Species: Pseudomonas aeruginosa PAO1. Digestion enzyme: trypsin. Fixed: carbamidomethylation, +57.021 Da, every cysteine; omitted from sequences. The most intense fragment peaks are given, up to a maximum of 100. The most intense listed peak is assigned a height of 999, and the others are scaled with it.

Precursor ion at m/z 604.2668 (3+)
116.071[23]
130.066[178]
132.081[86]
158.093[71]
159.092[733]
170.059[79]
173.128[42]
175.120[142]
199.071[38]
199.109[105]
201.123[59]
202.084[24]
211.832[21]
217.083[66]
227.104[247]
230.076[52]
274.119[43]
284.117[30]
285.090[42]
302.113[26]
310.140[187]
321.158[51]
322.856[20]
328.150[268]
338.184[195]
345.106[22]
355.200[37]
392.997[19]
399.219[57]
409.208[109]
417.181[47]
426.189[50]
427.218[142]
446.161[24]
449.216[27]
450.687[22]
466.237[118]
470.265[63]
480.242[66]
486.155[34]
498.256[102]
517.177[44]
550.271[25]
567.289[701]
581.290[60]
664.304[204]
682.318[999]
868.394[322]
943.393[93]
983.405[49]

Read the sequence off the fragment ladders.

The precursor m/z of 604.2668 at charge 3+ translates to a neutral mass of 1809.779 Da.

Stepping through the y ions from the C-terminus, beginning from water plus a proton (19.018):
y1 175.120: +156.102 = R
y2 338.184: +163.064 = Y
y3 466.237: +128.053 = Q
y4 567.289: +101.052 = T
y5 682.318: +115.029 = D
y6 868.394: +186.076 = W
y7 983.405: +115.011 = D
Final y -> MH+: 827.38 = an unassigned stretch

b series, N-terminal end first, starting from the mass of a proton (1.007):
b2 227.104: +226.097 = a gap consistent with E + P
b3 328.150: +101.046 = T
b4 427.218: +99.068 = V
b5 498.256: +71.038 = A
b(n) 943.393: +445.137 = an unassigned stretch

From b 498.256, y 983.405 and the neutral mass: 330.13 = an unassigned stretch

What the steps support is <gap 226.097>TVA<gap 330.13>DWDTQYR; they leave the rest open.

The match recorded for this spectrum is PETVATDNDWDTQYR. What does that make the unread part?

PE accounts for the 226.097 gap (calc. 226.095).
TDN accounts for the 330.13 gap (calc. 330.118).
Calculated mass 1809.781 Da; observed 1809.779 Da.

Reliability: 0.99
Ions assigned: y1 (175.120), y2 (338.184), y3 (466.237), y4 (567.289), y5 (682.318), y6 (868.394), y7 (983.405), b2 (227.104), b3 (328.150), b4 (427.218), b5 (498.256), b9 (943.393), y1-NH3 (158.093), y2-NH3 (321.158), y3-NH3 (449.216), y4-NH3 (550.271), y5-H2O (664.304), y6-NH3^2+ (426.189), b3-H2O (310.140), b4-H2O (409.208), b5-H2O (480.242), b6-H2O (581.290), a2 (199.109), TV-CO internal (173.128), TD-H2O internal (199.071), TV internal (201.123), DN-CO internal (202.084), TD internal (217.083), DN internal (230.076), DW-CO internal (274.119), DW internal (302.113), DND internal (345.106), imm W (159.092)